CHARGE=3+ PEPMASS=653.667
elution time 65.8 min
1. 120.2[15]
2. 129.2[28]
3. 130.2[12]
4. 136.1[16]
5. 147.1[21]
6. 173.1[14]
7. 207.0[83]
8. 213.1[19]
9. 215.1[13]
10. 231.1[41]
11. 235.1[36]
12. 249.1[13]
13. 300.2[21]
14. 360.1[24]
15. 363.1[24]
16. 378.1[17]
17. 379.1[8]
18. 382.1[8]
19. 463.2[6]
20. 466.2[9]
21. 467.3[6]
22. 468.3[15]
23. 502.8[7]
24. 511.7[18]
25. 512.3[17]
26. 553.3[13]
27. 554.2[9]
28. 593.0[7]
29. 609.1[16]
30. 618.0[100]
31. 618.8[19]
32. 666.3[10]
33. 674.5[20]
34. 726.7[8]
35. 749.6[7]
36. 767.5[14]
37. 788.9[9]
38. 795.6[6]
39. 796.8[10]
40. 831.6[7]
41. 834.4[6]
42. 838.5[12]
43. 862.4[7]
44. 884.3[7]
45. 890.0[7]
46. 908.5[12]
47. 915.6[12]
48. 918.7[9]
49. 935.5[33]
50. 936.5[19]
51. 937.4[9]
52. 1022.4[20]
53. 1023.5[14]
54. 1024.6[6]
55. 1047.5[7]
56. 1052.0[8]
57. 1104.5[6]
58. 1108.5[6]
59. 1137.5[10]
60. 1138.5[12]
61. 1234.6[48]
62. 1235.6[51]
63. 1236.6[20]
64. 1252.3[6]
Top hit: SFFTEIPDSPATLSYRK
Assignment confidence: confident, 99%
Monoisotopic mass: 1957.9785 Da
Cleavages seen: 13 of 16
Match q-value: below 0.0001
Stretches of unproven order: S1-F2, T4-E5, Y15-R16
Identified fragments:
120.2 → Imm-F
136.1 → Imm-Y
147.1 → y1
207.0 → a2
235.1 → b2
363.1 → b6(2+)
382.1 → b3
466.2 → y3
468.3 → y8(2+)
502.8 → y9-H2O(2+)
511.7 → y9(2+)
553.3 → y4
618.0 → y11(2+)
666.3 → y5
674.5 → y12(2+)
767.5 → y6
838.5 → y7
935.5 → y8
1022.4 → y9
1023.5 → y9 13C
1137.5 → y10
1234.6 → y11

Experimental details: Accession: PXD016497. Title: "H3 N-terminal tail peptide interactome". Material from Xenopus laevis was analysed. Experimental condition: material: egg extract; extract: biotinylated H3.3 N-terminal tail peptide pull-down, streptavidin beads. Protease: trypsin. Spectra were acquired by HCD fragmentation; the instrument was Orbitrap Fusion. Fragments were measured at unit resolution, so match them within 0.5 m/z.